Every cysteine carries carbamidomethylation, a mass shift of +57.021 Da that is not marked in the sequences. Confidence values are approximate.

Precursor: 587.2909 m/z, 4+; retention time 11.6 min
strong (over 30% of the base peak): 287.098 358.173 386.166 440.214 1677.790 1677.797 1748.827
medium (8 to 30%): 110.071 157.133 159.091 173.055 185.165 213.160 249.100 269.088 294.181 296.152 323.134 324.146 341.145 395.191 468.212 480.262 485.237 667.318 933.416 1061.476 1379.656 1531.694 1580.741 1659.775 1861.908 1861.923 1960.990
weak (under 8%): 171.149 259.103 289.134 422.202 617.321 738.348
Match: DGNVVLAPSNPRDEHQHWFK (0.99)
Modified residues: none
Elemental formula: C104H152N32O31
Theoretical neutral mass: 2345.1301 Da
Bond coverage: 11 of 19
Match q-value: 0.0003
Precursor neutral mass: 2345.134 Da
Order not fixed by the main ion series: D1-G2, S9-N10, P11-Q16, F19-K20
Ion assignments: Imm-H (110.071) | Imm-W (159.091) | b2 (173.055) | internal-VL-CO (185.165) | internal-VL (213.160) | a3 (259.103) | b3-H2O (269.088) | b3 (287.098) | y2 (294.181) | internal-HW-CO (296.152) | internal-HW (324.146) | a4 (358.173) | b4 (386.166) | b5-NH3 (468.212) | y3 (480.262) | b5 (485.237) | y4 (617.321) | internal-PSNPRD (667.318) | y11-H2O^2+ (738.348) | y10 (1379.656) | y12 (1580.741) | y13-H2O (1659.775) | y13 (1677.790) | y14 (1748.827) | y15 (1861.908) | y16 (1960.990)

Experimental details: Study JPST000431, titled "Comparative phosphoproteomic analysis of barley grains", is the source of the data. Digestion of the proteins employed trypsin. Mass spectrometer: TripleTOF 5600.